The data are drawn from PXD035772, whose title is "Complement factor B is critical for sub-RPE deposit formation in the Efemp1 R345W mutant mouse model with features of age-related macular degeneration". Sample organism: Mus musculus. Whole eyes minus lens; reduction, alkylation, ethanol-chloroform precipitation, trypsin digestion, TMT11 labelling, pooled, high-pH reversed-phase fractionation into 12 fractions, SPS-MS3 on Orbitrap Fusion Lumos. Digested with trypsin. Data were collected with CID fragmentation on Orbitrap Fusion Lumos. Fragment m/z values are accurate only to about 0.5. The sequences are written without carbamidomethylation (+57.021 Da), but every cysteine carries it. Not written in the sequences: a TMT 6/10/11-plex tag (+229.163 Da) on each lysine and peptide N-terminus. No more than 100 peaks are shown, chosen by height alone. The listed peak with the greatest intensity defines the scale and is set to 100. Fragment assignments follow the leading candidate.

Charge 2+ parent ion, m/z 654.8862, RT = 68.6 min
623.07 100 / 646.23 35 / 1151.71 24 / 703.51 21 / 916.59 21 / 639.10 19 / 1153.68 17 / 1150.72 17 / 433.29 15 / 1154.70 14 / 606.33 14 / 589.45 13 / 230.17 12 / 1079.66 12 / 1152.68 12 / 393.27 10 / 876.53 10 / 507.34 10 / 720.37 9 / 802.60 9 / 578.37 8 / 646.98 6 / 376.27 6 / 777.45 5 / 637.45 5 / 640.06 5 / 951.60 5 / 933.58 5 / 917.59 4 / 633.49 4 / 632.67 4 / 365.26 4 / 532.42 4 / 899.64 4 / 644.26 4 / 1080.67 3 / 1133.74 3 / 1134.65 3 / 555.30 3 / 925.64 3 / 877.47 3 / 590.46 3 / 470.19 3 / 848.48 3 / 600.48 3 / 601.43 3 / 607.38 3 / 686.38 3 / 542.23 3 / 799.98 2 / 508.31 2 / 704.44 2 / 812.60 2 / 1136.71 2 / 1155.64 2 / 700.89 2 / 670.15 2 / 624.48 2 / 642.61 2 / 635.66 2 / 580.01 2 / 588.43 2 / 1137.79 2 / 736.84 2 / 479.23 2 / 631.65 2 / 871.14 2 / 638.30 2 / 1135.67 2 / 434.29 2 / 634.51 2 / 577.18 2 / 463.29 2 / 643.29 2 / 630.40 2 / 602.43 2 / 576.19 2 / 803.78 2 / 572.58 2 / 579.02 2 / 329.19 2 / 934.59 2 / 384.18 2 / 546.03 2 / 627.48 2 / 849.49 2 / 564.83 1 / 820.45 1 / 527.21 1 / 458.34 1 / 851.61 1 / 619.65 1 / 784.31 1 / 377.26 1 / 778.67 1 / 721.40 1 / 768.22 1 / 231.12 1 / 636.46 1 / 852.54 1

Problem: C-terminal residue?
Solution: Lysine, K.

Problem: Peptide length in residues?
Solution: It has 8 residues.

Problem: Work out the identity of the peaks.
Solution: {"376.27": "y1", "433.29": "y2", "532.42": "y3", "589.45": "y4", "703.51": "y5", "802.60": "y6", "916.59": "y7", "393.27": "b1", "507.34": "b2", "606.33": "b3", "720.37": "b4", "777.45": "b5", "876.53": "b6", "933.58": "b7", "686.38": "y5-NH3", "899.64": "y7-NH3", "588.43": "b3-H2O", "365.26": "a1", "479.23": "a2", "578.37": "a3", "848.48": "a6", "646.23": "parent-H2O^2+", "377.26": "y1 isotope", "434.29": "y2 isotope", "508.31": "b2 isotope", "590.46": "y4 isotope", "607.38": "b3 isotope", "704.44": "y5 isotope", "721.40": "b4 isotope", "803.78": "y6 isotope", "877.47": "b6 isotope", "917.59": "y7 isotope", "934.59": "b7 isotope"}

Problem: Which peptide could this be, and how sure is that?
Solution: {"YNVNGVGK": "99%"}